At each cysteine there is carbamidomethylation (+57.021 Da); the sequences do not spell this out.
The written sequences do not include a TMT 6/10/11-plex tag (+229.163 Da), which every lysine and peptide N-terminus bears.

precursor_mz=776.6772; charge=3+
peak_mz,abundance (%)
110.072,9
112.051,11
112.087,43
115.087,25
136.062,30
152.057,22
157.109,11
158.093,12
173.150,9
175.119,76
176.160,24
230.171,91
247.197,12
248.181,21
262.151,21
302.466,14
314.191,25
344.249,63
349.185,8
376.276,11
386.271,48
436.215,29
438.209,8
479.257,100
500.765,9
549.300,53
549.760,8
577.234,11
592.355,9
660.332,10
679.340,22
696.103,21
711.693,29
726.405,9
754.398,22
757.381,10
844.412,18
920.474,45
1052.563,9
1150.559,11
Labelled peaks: 175.119 [y1], 262.151 [y2], 349.185 [y3], 436.215 [y4], 549.300 [y5], 386.271 [b1], 754.398 [b4], 157.109 [y1-H2O], 158.093 [y1-NH3], 660.332 [y6-H2O], 757.381 [y7-H2O], 844.412 [y8-H3PO4], 500.765 [y9-H3PO4²⁺], 920.474 [b6-H3PO4], 726.405 [a4], 110.072 [imm(H)], 112.087 [imm(R-NH3)], 230.171 [whole tag]
Candidate: RHCAPS[Phospho]PDRS[Phospho]PELSSSR (95%)
Modified residues: phosphorylation on S6 and phosphorylation on S10
Elemental formula: C85[13C]4H149N30[15N]O36P2S
Calculated monoisotopic mass: 2327.0082 Da
Error: +0.7 ppm
Share of listed intensity explained: 51%
Bonds covered: 7 of 16
Protein match: RNA-binding protein 15 (RBM15, Q96T37)
Protein's organism: Homo sapiens

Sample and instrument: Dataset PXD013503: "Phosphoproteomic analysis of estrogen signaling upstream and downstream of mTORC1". Taxonomy: Homo sapiens. Recorded for this sample: strain: MCF-7; material: cells; mixed conditions: estrogen; estrogen plus rapamycin. These spectra were measured on Q Exactive.